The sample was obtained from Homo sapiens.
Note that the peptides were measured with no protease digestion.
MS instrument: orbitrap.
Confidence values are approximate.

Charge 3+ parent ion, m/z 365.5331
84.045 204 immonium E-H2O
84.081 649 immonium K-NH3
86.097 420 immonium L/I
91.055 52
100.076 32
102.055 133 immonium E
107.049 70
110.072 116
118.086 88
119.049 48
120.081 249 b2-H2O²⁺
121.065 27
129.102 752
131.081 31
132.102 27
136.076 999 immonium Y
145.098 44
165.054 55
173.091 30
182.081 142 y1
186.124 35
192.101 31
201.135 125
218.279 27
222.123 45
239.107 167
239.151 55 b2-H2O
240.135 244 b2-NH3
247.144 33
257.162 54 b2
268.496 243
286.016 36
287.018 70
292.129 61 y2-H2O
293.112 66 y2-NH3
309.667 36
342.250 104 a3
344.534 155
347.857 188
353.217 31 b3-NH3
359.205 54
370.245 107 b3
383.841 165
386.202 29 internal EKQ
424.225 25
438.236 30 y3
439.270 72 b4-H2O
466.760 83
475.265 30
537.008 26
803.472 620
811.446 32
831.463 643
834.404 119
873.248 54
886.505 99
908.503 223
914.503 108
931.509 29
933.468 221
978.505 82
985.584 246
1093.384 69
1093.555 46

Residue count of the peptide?
A total of 9 residues.

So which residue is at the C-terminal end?
Y, that is, tyrosine.

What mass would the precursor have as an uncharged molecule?
In daltons, 1093.577, from (m/z − 1.00728) × 3.

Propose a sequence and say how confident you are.
KQISAEKQY
Est. probability: 99%

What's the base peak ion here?
m/z 136.076: immonium Y, the immonium ion of tyrosine.

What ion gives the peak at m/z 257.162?
Ion: b2. m/z: 257.162. Corresponds to the first 2 residues (KQ), charge 1+.

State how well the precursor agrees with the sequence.
A theoretical m/z of 365.5329 puts the error at +0.6 ppm.

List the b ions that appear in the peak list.
b2 and b3.